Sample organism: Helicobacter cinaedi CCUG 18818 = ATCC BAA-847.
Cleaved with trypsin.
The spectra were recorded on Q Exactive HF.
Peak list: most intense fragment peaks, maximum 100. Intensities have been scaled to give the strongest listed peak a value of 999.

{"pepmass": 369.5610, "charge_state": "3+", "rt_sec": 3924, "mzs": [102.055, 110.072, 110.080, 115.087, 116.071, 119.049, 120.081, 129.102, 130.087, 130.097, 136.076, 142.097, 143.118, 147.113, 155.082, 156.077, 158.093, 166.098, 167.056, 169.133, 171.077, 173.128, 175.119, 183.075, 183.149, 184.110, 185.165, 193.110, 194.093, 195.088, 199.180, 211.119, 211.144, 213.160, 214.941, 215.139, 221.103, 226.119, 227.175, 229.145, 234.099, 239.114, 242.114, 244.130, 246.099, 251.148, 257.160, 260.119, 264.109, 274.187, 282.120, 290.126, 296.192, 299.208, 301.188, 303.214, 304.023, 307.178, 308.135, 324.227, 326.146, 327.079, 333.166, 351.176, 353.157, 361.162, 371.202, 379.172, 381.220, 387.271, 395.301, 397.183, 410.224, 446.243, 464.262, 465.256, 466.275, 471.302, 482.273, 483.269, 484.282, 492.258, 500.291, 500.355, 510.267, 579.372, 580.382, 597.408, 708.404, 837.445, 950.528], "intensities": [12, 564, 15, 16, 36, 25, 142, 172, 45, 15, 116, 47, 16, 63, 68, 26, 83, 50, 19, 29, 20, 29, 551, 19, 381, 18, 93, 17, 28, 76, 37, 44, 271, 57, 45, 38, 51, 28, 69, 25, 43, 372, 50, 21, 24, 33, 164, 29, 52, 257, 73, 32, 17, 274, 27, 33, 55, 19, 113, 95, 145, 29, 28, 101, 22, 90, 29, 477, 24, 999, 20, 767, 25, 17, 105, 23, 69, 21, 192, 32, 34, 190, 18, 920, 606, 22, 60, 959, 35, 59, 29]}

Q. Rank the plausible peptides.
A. HTSALPLIVR (99%)

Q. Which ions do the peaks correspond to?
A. 110.072: Imm-H, 158.093: y1-NH3, 175.119: y1, 183.149: internal LP-CO, 185.165: internal IV-CO, 199.180: internal LI-CO, 211.119: a2, 211.144: internal LP, 213.160: internal IV, 221.103: b2-H2O, 227.175: internal LI, 239.114: b2, 257.160: y2-NH3, 274.187: y2, 299.208: y5(2+), 308.135: b3-H2O, 324.227: internal LPL, 326.146: b3, 379.172: b4-H2O, 387.271: y3, 397.183: b4, 482.273: a5, 492.258: b5-H2O, 500.355: y4, 510.267: b5, 580.382: y5-NH3, 597.408: y5

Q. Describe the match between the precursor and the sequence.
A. The calculated m/z comes out at 369.5609, for an error of +0.4 ppm.

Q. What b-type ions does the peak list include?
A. b2, b3, b4 and b5.

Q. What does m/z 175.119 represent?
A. You are looking at y1 at m/z 175.119, which corresponds to the last residue (R), charge 1+.

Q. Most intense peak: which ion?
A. Peak m/z 387.271 -> y3: the last 3 residues (IVR), charge 1+.